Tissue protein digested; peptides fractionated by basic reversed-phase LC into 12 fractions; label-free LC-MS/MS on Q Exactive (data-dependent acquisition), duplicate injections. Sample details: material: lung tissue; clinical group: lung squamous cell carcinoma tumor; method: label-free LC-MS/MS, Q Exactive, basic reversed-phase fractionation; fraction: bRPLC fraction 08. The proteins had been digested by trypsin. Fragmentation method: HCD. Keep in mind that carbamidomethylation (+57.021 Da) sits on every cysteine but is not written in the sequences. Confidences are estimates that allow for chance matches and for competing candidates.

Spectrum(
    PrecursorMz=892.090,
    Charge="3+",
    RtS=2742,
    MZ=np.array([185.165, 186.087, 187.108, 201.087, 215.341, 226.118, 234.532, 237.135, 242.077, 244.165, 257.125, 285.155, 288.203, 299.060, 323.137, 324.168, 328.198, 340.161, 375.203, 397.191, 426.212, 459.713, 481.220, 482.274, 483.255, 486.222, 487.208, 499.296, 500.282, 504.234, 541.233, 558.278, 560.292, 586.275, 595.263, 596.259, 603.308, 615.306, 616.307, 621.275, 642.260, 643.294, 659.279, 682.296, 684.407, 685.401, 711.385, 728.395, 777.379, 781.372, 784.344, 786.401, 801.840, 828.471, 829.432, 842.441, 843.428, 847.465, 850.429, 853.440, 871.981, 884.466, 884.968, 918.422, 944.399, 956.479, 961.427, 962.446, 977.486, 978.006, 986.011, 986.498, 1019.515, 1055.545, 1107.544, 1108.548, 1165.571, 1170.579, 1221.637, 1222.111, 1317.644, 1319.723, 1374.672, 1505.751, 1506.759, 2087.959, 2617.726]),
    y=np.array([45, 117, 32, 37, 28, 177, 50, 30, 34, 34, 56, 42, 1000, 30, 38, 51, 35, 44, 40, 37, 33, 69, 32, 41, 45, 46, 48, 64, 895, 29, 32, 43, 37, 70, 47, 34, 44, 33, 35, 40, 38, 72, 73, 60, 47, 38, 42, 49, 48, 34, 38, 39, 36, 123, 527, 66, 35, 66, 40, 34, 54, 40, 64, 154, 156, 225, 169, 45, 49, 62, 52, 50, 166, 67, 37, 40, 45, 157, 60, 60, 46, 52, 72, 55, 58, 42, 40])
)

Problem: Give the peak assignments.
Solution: y2 288.203, y4 500.282, y5 615.306, y6 728.395, y7 842.441, y8 956.479, y9 1055.545, y10 1170.579, y11 1317.644, y12 1374.672, b4 504.234, b5 603.308, b8 961.427, b8^2 481.220, y4-H2O 482.274, y4-NH3 483.255, b4-H2O 486.222, b14-NH3^2 801.840, int(VS) 187.108, int(PQ) 226.118, int(HV) 237.135, int(VSH) 324.168, int(PQN) 340.161, int(PQNGFD) 659.279

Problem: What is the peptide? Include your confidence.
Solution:
1. [+43.0058]-HVSHVGWDPQNGFDVNNLDPDLR, 90%

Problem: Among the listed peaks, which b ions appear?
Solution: b4, b5 and b8.

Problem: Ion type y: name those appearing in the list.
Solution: y2, y4, y5, y6, y7, y8, y9, y10, y11 and y12.